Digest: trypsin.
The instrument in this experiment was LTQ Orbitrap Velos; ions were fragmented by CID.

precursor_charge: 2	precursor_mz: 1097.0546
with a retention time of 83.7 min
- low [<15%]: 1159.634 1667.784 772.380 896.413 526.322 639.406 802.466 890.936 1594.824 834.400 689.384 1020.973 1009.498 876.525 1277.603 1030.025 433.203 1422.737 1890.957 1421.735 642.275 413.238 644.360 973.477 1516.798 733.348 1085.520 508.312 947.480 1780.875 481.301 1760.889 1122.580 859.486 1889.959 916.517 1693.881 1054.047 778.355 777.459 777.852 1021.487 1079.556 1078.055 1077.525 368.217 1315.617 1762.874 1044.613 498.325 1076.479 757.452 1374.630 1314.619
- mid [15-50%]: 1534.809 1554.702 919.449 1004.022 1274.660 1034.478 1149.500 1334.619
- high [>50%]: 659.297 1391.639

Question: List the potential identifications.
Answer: ADLLLLYGGKDDFIPEEER, secure, 99%

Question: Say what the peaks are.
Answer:
y_3 433.203
y_5 659.297
y_6 772.380
y_7 919.449
y_8 1034.478
y_9 1149.500
y_10 1277.603
y_11 1334.619
y_12 1391.639
y_13 1554.702
y_13^2 777.852
y_14 1667.784
y_14^2 834.400
y_15 1780.875
y_15^2 890.936
y_16^2 947.480
y_17^2 1004.022
b_4 413.238
b_5 526.322
b_6 639.406
b_7 802.466
b_8 859.486
b_9 916.517
b_10 1044.613
b_11 1159.634
b_12 1274.660
b_13 1421.735
b_14 1534.809
b_16 1760.889
b_17 1889.959
y_5-17 642.275
y_15-18 1762.874
b_5-18 508.312
b_14-18 1516.798
a_5 498.325
y_13^2 isotope 778.355
b_13 isotope 1422.737
b_17 isotope 1890.957

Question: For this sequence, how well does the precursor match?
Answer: The error is -2.5 ppm relative to the theoretical m/z of 1097.0573.

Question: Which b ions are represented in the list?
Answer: b4, b5, b6, b7, b8, b9, b10, b11, b12, b13, b14, b16 and b17.